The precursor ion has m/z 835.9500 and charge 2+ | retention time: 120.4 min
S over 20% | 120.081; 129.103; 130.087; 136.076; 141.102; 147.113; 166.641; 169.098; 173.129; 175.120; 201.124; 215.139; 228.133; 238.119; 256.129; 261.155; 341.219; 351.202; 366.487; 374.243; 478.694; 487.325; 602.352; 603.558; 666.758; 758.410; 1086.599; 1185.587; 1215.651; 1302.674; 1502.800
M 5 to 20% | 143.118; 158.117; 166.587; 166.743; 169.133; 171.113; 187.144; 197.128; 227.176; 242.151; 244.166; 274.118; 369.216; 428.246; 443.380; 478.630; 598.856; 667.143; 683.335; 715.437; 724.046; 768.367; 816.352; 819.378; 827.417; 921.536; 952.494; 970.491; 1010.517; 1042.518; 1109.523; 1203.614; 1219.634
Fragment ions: y11 (1302.67), b3 (256.13), y2 (261.16), b2 (169.10), y1-H2O (129.10), b3-H2O (238.12), y1 (147.11), b4-H2O (351.20), a4 (341.22), y10 (1215.65), a2 (141.10), y5 (602.35), y13 (1502.80), y9 (1086.60), y3 (374.24), y1-NH3 (130.09), y4 (487.33), a3 (228.13), b4 (369.22), y6 (715.44)
Possible peptides:
* PASISEEELLN[+0.9840]LINK (secure, 99%)
Formula: C73H123N17O27
Theoretical neutral mass: 1669.8774 Da
Matched intensity: 45%
Cleavages seen: 11 of 14
From protein: Bifunctional methylenetetrahydrofolate dehydrogenase/cyclohydrolase, mitochondrial (MTHFD2, P13995)
Location: 105-119
Measured neutral mass: 1669.885 Da
Order not shown by the fragments: P1-A2, E7-L9

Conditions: This sample is of Homo sapiens origin. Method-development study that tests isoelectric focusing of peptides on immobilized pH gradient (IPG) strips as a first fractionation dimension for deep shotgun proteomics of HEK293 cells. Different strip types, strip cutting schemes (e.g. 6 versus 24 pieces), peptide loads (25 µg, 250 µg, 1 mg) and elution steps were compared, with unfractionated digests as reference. Sample details: run type: fraction series; strain: HEK293; material: cells; dose: 25 µg peptide; fraction: 02. Digested with trypsin. Method used for fragmentation: HCD.